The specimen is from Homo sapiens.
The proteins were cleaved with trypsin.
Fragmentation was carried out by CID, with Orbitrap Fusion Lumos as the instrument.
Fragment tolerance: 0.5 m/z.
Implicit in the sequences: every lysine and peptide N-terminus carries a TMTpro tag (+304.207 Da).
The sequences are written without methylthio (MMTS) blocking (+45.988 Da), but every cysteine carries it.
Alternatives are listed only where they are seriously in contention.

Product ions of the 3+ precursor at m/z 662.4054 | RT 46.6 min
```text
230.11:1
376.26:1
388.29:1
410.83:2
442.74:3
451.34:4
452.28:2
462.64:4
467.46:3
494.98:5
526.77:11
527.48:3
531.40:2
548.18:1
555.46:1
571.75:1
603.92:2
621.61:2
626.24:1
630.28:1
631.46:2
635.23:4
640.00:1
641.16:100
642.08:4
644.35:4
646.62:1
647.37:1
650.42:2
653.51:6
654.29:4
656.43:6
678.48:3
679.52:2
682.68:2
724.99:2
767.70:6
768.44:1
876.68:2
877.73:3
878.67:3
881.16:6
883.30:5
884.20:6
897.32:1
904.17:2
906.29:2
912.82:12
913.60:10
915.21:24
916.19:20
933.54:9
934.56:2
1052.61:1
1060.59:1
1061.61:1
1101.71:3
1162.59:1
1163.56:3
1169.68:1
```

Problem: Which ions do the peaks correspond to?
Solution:
- y_1 +K, 451.34
- y_3 +GL, 621.61
- y_4 +G, 678.48
- y_7 +PGT, 933.54
- y_7++, 467.46
- y_9 +PA, 1101.71
- b_2++ +M[Oxidation]K, 442.74
- b_4++ +PA, 526.77
- y_7 iso1, 934.56

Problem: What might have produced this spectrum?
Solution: M[Oxidation]KPAPGTGGLK, 0.95

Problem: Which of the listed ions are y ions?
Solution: y1, y3, y4, y7 and y9.

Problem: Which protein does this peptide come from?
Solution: Leukocyte receptor cluster member 8 (LENG8, Q96PV6), residues 225 to 235.

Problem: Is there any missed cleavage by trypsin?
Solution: None were missed.

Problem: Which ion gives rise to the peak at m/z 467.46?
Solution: Peak at m/z 467.46, assigned y_7++: the last 7 residues (PGTGGLK), charge 2+.